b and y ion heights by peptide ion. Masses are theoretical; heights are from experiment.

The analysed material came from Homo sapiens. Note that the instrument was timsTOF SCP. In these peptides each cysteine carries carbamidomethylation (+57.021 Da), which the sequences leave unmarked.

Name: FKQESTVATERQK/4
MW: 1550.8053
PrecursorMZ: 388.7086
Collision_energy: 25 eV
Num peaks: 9
331.185 788 y5^2
366.704 877 y6^2
404.229 688 b3
416.238 100 y7^2
431.272 222 y3
560.315 544 y4
661.363 999 y5
702.876 733 y12^2
732.400 377 y6

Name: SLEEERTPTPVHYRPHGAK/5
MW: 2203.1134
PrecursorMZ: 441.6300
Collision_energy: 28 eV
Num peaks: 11
201.123 772 b2
412.230 840 y4
423.204 307 b7^2
483.257 352 y8^2
509.283 636 y5
581.317 999 y10^2
665.384 250 y6
828.448 511 y7
848.426 670 b14^2
873.463 250 y15^2
965.506 715 y8

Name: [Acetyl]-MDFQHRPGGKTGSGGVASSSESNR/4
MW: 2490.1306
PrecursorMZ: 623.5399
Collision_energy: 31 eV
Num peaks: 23
340.154 142 y6^2
376.194 318 y3
383.670 323 y7^2
429.190 455 b6^2
436.154 328 b3
505.237 387 y4
506.227 44 b8^2
592.269 999 y5
648.295 274 y14^2
679.301 465 y6
701.271 206 b5
712.342 279 y15^2
721.336 250 b13^2
766.333 284 y7
769.364 333 y17^2
778.357 475 b15^2
817.890 206 y18^2
827.891 343 b16^2
837.370 460 y8
857.372 225 b6
863.410 240 b17^2
964.470 215 y20^2
1068.468 108 b9

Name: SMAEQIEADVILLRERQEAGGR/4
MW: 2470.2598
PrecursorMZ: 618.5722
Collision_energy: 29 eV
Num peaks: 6
290.117 999 b3
360.199 895 y4
419.159 388 b4
617.300 597 y6
841.968 641 y15^2
963.032 790 y17^2

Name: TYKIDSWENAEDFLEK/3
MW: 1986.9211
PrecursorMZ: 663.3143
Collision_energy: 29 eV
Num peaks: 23
276.155 135 y2
389.239 610 y3
390.692 643 y6^2
393.213 593 b3
426.211 229 y7^2
506.297 423 b4
512.243 898 b8^2
536.308 525 y4
547.754 584 y9^2
569.264 296 b9^2
604.783 339 b10^2
621.324 635 b5
651.335 576 y5
669.304 796 b11^2
708.356 220 b6
780.377 313 y6
798.365 432 y13^2
851.415 999 y7
862.412 677 y14^2
894.436 313 b7
965.457 406 y8
1023.478 203 b8
1094.500 398 y9

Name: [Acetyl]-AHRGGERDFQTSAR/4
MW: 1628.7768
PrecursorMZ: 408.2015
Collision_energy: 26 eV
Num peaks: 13
246.156 505 y2
333.188 637 y3
403.704 966 b7^2
407.215 494 b3
434.236 834 y4
461.218 999 b8^2
464.236 362 b4
521.258 296 b5
534.752 714 b9^2
562.294 615 y5
612.292 746 y11^2
650.300 384 b6
709.363 241 y6

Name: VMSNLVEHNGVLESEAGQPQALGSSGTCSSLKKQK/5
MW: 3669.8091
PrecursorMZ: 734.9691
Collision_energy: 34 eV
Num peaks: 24
231.116 666 b2
322.726 71 y5^2
403.266 999 y3
432.191 436 b4
531.361 262 y4
541.258 500 b10^2
545.275 270 b5
590.793 539 b11^2
612.324 500 y11^2
644.445 460 y5
647.335 436 b12^2
655.840 507 y12^2
684.351 729 y13^2
711.856 500 b13^2
740.893 619 y14^2
755.372 349 b14^2
776.412 444 y15^2
818.509 523 y7
819.893 729 b15^2
883.923 404 b17^2
888.967 357 y17^2
910.445 159 b8
1081.510 159 b10
1180.578 595 b11

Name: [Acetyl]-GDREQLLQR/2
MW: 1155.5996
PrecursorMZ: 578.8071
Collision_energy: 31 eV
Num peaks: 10
303.178 462 y2
416.262 999 y3
500.210 588 b4
529.346 327 y4
628.269 109 b5
657.404 856 y5
741.353 369 b6
786.447 495 y6
854.437 218 b7
942.548 688 y7

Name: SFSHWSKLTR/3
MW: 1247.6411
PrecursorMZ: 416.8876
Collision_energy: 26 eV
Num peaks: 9
276.167 401 y2
389.251 878 y3
464.262 738 y7^2
507.778 719 y8^2
517.346 448 y4
581.312 588 y9^2
604.378 961 y5
790.457 999 y6
927.516 541 y7